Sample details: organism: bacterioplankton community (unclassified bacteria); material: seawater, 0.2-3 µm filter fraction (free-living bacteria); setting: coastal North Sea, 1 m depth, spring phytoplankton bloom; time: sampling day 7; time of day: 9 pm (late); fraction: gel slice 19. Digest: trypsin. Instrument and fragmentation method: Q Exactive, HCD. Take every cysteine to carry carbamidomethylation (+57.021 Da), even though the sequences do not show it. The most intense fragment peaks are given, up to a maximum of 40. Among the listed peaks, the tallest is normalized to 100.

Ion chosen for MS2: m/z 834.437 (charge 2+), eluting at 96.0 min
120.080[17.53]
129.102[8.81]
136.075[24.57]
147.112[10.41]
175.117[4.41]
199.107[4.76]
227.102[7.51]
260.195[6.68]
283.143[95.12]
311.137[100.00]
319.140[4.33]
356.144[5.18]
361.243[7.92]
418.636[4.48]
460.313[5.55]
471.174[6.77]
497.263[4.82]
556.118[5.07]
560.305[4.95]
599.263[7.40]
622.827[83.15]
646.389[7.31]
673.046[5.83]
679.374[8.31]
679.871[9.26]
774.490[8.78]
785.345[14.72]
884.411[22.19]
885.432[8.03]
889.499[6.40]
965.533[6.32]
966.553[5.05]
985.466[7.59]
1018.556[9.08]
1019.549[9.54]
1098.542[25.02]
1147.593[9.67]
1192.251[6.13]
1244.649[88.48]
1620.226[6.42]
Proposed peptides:
1. FYIPEEDKWVTLK, probability 99%
Elemental formula: C81H118N16O22
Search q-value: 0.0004
Neutral mass: 1666.859 Da
Stretches of unproven order: F1-Y2, E6-D7
Peak identities: 120.080 (imm(F)), 129.102 (y1-H2O), 136.075 (imm(Y)), 147.112 (y1), 199.107 (internal-PE-CO), 227.102 (internal-PE), 260.195 (y2), 283.143 (a2), 311.137 (b2), 356.144 (internal-PEE), 361.243 (y3), 460.313 (y4), 471.174 (internal-PEED), 599.263 (internal-PEEDK), 622.827 (y10²⁺), 646.389 (y5), 679.374 (y11²⁺), 679.871 (y11²⁺ 13C), 774.490 (y6), 785.345 (internal-PEEDKW), 1018.556 (y8), 1147.593 (y9), 1244.649 (y10)